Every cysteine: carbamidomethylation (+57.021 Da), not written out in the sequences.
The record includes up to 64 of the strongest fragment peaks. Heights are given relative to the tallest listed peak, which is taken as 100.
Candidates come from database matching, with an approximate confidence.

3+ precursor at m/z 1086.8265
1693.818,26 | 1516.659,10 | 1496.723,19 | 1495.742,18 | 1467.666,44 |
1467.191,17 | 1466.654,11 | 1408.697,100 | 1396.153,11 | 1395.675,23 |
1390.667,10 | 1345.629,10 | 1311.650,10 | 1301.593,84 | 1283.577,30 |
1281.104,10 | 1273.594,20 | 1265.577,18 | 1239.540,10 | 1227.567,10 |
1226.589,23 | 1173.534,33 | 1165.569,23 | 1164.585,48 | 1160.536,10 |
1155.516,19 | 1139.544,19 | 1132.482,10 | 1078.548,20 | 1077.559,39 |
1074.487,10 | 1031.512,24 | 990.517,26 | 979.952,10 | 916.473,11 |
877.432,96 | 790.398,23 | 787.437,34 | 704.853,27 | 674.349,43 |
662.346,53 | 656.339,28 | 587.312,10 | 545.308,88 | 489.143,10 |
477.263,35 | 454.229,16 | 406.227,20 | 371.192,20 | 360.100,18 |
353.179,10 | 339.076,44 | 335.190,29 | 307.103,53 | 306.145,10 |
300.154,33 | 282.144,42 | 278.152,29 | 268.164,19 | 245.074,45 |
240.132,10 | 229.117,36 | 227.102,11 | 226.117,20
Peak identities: y3 +TSK at 335.190 | y4 +A at 406.227 | y5 +A at 477.263 | y7 +GQ at 662.346 | y8 +Q at 790.398 | y9 +S at 877.432 | y10 +L at 990.517 | y11 +S at 1077.559 | y12 +S at 1164.585 | y13 +F at 1311.650 | y14 +P at 1408.697 | y14^2 at 704.853 | y15 +S at 1495.742 | y17 +PT at 1693.818 | b2 +EV at 229.117 | b3 +A at 300.154 | b4 +A at 371.192 | b11 at 1173.534 | b12 +Q at 1301.593 | y6-18 at 587.312 | y27-98^2 at 1395.675 | b3-18 at 282.144 | b4-18 at 353.179 | b5-18 at 454.229 | b11-18 at 1155.516 | b12-18 at 1283.577 | b14-98 at 1467.666 | a12 at 1273.594 | QP internal at 226.117 | ED internal at 245.074
Best hit: EVAATEEDATRQPS[Phospho]PTSPFSSLSQGQAATSK - moderate, 75% or EVAATEEDATRQPSPTS[Phospho]PFSSLSQGQAATSK - very weak, 10%
Localization is not certain.
Organism: Macaca mulatta | Neutral mass: 3257.458 Da

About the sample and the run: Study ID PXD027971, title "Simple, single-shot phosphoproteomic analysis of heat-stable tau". The study's record names Macaca mulatta and Rattus norvegicus. The sample was digested using trypsin. MS/MS acquired on Q Exactive.